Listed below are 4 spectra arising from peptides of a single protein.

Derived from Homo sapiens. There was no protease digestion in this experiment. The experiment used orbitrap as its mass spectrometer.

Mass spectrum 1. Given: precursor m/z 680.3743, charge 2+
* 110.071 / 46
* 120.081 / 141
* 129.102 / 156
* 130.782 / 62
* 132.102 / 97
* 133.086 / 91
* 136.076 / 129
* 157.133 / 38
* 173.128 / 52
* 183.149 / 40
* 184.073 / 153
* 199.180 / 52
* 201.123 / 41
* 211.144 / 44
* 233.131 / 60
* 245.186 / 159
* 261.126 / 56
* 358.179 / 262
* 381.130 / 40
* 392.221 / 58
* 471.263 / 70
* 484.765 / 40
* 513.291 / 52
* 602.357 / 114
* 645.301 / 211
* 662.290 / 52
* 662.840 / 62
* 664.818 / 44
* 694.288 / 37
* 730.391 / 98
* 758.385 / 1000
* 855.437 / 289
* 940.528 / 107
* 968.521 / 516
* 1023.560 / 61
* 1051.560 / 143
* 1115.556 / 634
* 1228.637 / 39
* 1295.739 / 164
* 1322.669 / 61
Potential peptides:
* RVMEELPLM[Oxidation]LL - confident, 99%
What each peak is: 132.102: y1 | 183.149: int. LP-CO | 211.144: int. LP | 233.131: int. LM[Oxidation]-CO | 245.186: y2 | 261.126: int. LM[Oxidation] | 358.179: int. PLM[Oxidation] | 392.221: y3 | 471.263: int. LPLM[Oxidation] | 484.765: b8++ | 602.357: y5 | 645.301: b5 | 730.391: a6 | 758.385: b6 | 855.437: b7 | 940.528: a8 | 968.521: b8 | 1051.560: b9-CH4SO | 1115.556: b9 | 1228.637: b10

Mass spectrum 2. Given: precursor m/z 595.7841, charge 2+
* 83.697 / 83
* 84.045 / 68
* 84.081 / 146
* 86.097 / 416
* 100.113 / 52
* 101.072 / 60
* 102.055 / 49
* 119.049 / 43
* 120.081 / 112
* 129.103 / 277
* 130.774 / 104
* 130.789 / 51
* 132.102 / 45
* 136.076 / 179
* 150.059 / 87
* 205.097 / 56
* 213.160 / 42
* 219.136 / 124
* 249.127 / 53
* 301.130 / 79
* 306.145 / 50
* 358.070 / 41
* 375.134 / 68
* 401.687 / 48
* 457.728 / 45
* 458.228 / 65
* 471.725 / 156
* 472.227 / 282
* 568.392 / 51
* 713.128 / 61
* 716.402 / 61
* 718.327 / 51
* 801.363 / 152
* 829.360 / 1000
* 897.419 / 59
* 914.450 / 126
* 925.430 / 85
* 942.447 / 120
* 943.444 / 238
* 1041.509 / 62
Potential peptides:
* HREDYQLVM - probable, 95%
What each peak is: 84.045: E-H2O immonium | 86.097: L/I immonium | 101.072: Q immonium | 102.055: E immonium | 136.076: Y immonium | 150.059: y1 | 213.160: int. LV | 249.127: y2 | 471.725: b7++ | 801.363: a6 | 829.360: b6 | 914.450: a7 | 925.430: b7-NH3 | 942.447: b7 | 1041.509: b8

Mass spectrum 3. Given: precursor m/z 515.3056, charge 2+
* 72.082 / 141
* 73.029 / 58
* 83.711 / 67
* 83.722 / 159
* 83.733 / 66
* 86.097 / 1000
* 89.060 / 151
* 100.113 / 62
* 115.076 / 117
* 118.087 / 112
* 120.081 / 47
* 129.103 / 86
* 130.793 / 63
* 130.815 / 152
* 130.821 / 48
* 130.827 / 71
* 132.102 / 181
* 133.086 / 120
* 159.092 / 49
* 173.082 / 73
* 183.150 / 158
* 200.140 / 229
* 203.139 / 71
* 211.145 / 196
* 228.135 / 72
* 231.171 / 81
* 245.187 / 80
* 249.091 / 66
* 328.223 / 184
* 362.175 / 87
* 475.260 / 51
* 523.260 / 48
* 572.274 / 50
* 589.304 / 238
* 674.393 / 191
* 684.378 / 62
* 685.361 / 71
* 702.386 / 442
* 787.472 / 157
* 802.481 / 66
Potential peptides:
* TM[Oxidation]LLNIPLV - confident, 99%
What each peak is: 72.082: V immonium | 86.097: L/I immonium | 118.087: y1 | 183.150: int. IP-CO | 200.140: int. LN-CO | 211.145: int. IP | 228.135: int. LN | 231.171: y2 | 249.091: b2 | 328.223: y3 | 362.175: b3 | 475.260: b4 | 572.274: b5-NH3 | 589.304: b5 | 674.393: a6 | 684.378: b6-H2O | 685.361: b6-NH3 | 702.386: b6

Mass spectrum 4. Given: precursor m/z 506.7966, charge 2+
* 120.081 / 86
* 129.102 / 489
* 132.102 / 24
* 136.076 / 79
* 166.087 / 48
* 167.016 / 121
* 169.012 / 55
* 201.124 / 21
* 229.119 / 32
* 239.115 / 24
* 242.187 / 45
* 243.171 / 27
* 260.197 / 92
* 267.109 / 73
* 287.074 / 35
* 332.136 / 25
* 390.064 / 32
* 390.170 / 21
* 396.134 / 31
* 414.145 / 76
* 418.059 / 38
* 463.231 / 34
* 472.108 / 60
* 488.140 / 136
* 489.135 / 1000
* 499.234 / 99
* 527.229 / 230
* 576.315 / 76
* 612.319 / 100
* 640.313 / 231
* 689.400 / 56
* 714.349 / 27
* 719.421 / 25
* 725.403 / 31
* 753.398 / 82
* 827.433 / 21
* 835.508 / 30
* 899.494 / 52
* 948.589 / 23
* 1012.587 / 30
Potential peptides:
* HEM[Oxidation]IILKL - confident, 99%
What each peak is: 132.102: y1 | 239.115: a2 | 242.187: y2-H2O | 243.171: y2-NH3 | 260.197: y2 | 267.109: b2 | 390.170: int. EM[Oxidation]I | 396.134: b3-H2O | 414.145: b3 | 463.231: b4-CH4SO | 499.234: a4 | 527.229: b4 | 576.315: b5-CH4SO | 612.319: a5 | 640.313: b5 | 689.400: b6-CH4SO | 725.403: a6 | 753.398: b6 | 1012.587: prec

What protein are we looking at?
E3 ubiquitin-protein ligase RNF213 (RNF213, Q63HN8).